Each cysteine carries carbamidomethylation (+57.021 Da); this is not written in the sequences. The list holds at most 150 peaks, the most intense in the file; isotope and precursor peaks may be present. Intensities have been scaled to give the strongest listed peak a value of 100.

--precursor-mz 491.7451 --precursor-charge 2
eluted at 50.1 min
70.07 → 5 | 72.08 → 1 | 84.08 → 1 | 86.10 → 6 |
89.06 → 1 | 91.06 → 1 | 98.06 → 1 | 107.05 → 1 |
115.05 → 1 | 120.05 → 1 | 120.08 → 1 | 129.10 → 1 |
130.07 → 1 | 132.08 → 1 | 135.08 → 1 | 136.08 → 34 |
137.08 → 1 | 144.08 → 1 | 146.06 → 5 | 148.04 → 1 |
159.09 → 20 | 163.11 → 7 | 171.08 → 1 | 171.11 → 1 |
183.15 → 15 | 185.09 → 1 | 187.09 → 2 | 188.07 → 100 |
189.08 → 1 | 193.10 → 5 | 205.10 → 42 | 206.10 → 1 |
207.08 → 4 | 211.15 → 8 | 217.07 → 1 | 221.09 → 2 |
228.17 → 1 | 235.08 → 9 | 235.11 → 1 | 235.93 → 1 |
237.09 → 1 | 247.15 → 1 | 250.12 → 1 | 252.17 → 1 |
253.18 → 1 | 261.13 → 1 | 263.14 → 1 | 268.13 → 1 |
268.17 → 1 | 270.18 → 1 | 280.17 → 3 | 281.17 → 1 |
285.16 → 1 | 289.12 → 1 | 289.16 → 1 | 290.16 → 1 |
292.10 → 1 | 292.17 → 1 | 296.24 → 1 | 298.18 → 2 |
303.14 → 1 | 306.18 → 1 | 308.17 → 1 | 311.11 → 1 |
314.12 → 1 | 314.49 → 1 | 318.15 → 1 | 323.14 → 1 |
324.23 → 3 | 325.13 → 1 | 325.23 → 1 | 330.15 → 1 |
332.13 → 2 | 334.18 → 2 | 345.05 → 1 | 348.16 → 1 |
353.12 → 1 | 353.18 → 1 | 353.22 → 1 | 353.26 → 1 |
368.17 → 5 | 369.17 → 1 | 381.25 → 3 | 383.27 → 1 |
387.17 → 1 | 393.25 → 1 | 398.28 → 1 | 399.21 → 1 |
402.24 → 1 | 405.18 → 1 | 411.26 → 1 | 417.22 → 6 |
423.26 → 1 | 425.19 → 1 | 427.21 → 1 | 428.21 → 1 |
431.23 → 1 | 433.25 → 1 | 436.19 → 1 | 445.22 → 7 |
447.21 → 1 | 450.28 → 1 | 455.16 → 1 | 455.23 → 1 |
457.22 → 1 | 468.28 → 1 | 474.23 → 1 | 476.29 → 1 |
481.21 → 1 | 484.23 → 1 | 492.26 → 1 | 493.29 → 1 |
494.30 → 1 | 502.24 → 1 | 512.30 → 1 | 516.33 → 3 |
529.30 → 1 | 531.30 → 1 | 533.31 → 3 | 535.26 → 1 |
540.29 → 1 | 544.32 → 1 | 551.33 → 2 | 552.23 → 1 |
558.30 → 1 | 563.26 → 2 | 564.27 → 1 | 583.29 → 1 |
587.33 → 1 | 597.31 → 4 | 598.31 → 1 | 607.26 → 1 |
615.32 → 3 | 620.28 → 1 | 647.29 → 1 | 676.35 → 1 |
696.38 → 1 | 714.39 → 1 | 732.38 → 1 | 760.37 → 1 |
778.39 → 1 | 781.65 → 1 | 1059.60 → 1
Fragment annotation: 70.07 (imm(P)) | 86.10 (imm(L/I)) | 120.05 (a1) | 136.08 (imm(Y)) | 137.08 (imm(Y) isotope) | 159.09 (imm(W)) | 171.08 (b2-CH4SO) | 171.11 (internal LG) | 183.15 (internal PI-CO) | 185.09 (internal SP) | 187.09 (y1-H2O) | 193.10 (internal GY-CO) | 205.10 (y1) | 206.10 (y1 isotope) | 207.08 (a2) | 211.15 (internal PI) | 217.07 (b2-H2O) | 221.09 (internal GY) | 235.08 (b2) | 268.13 (b3-CH4SO) | 280.17 (internal SPI-H2O) | 281.17 (internal SPI-H2O isotope) | 298.18 (internal SPI) | 314.12 (b3-H2O) | 324.23 (internal PIL) | 325.23 (internal PIL isotope) | 332.13 (b3) | 334.18 (internal LGY) | 368.17 (y2) | 369.17 (y2 isotope) | 381.25 (internal PILG) | 411.26 (internal SPIL) | 417.22 (a4) | 425.19 (y3) | 427.21 (b4-H2O) | 428.21 (b4-H2O isotope) | 445.22 (b4) | 494.30 (b5-CH4SO) | 540.29 (b5-H2O) | 544.32 (internal PILGY) | 551.33 (b6-CH4SO) | 558.30 (b5) | 587.33 (a6) | 597.31 (b6-H2O) | 598.31 (b6-H2O isotope) | 615.32 (b6) | 714.39 (b7-CH4SO) | 760.37 (b7-H2O) | 778.39 (b7)
Peptide: M[Oxidation]SPILGYW 98%
Chemical formula: C47H67N9O12S
Intensity explained: 56%
Order not fixed by the main ion series: M1-S2

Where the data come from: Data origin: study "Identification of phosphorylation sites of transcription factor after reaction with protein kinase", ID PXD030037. Sample organism: Malus domestica. The sample: extract: in-gel chymotrypsin digest. The protease used was chymotrypsin. Instrument of acquisition: Q Exactive.